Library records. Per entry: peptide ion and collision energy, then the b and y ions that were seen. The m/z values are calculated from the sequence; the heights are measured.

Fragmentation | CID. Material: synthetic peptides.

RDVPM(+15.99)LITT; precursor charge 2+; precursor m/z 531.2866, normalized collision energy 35
• 221.113/24 y2
• 334.197/3 y3
• 364.692/6 b6++
• 371.204/8 b3
• 421.234/32 b7++
• 447.281/3 y4
• 471.758/100 b8++
• 615.292/5 b5
• 691.370/8 y6
• 728.376/12 b6
• 841.460/71 b7
• 942.508/8 b8

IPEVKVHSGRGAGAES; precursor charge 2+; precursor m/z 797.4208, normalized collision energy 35
• 340.187/8 b3
• 439.255/13 b4
• 464.715/3 y10++
• 491.210/2 y6
• 514.249/1 y11++
• 552.320/1 b10++
• 567.350/15 b5
• 578.297/12 y12++
• 616.349/13 b12++
• 627.831/47 y13++
• 644.860/6 b13++
• 647.311/3 y7
• 666.419/29 b6
• 680.378/22 b14++
• 692.352/19 y14++
• 704.332/22 y8
• 740.879/77 y15++
• 744.900/88 b15++
• 791.364/19 y9
• 803.477/4 b7
• 890.509/8 b8
• 928.423/100 y10
• 947.531/2 b9
• 1027.492/68 y11
• 1103.632/8 b10
• 1155.587/27 y12
• 1231.691/2 b12
• 1254.655/12 y13
• 1383.698/7 y14
• 1480.750/1 y15

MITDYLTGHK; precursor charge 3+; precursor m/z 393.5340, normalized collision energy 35
• 221.624/1 y4++
• 245.132/9 b2
• 341.193/2 y3
• 359.698/10 y6++
• 417.211/1 y7++
• 442.241/7 y4
• 461.206/2 b4
• 467.735/100 y8++
• 524.277/58 y9++
• 624.270/3 b5

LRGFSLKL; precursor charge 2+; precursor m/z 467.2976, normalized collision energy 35
• 260.197/9 y2
• 270.192/2 b2
• 373.281/1 y3
• 401.750/11 b7++
• 410.756/41 y7++
• 474.282/2 b4
• 561.314/6 b5
• 664.403/2 y6
• 674.398/100 b6
• 802.493/8 b7
• 820.504/1 y7

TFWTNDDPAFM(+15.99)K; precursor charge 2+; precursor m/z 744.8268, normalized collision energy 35
• 249.123/4 b2
• 294.148/5 y2
• 435.203/7 b3
• 441.217/6 y3
• 512.254/1 y4
• 536.250/6 b4
• 609.307/33 y5
• 620.769/100 y10++
• 650.293/4 b5
• 694.303/2 y11++
• 724.333/11 y6
• 765.320/5 b6
• 839.360/11 y7
• 880.347/18 b7
• 953.403/20 y8
• 1048.437/4 b9
• 1054.451/30 y9
• 1195.505/6 b10
• 1240.530/18 y10
• 1342.541/4 b11

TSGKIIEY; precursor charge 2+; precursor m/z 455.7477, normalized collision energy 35
• 182.081/53 y1
• 189.087/18 b2
• 311.124/12 y2
• 365.211/14 b7++
• 374.203/3 b4
• 405.224/2 y7++
• 487.287/6 b5
• 537.292/2 y4
• 600.372/42 b6
• 665.387/1 y5
• 722.408/58 y6
• 729.414/100 b7
• 809.440/6 y7

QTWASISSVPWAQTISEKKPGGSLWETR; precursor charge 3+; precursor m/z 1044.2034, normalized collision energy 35
• 416.193/1 b3
• 487.230/2 b4
• 565.801/2 y10++
• 574.262/1 b5
• 629.849/3 y11++
• 687.346/2 b6
• 737.886/3 y13++
• 774.378/2 b7
• 791.405/2 y6
• 794.428/2 y14++
• 861.410/2 b8
• 905.448/3 y8
• 908.981/4 y16++
• 944.500/5 y17++
• 960.479/4 b9
• 1002.500/20 y9
• 1057.531/1 b10
• 1065.055/1 b19++
• 1086.066/100 y19++
• 1113.581/3 b20++
• 1130.595/3 y10
• 1135.600/17 y20++
• 1142.092/3 b21++
• 1170.603/3 b22++
• 1179.116/29 y21++
• 1214.119/2 b23++
• 1222.632/78 y22++
• 1243.611/2 b11
• 1258.690/2 y11
• 1270.661/2 b24++
• 1279.174/19 y23++
• 1314.648/2 b12
• 1322.690/36 y24++
• 1358.209/15 y25++
• 1363.700/1 b25++
• 1387.733/2 y12
• 1428.222/3 b26++
• 1442.706/1 b13
• 1451.248/18 y26++
• 1501.772/2 y27++
• 1587.849/1 y14

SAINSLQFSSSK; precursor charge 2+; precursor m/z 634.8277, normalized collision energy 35
• 234.145/4 y2
• 272.160/13 b3
• 321.177/18 y3
• 342.172/2 y6++
• 386.203/9 b4
• 408.209/29 y4
• 473.235/10 b5
• 499.251/4 y9++
• 555.277/100 y5
• 586.320/15 b6
• 591.312/4 y11++
• 683.336/50 y6
• 714.378/12 b7
• 796.420/35 y7
• 861.446/14 b8
• 883.452/46 y8
• 948.479/12 b9
• 997.495/79 y9
• 1035.510/3 b10
• 1110.579/10 y10
• 1122.543/2 b11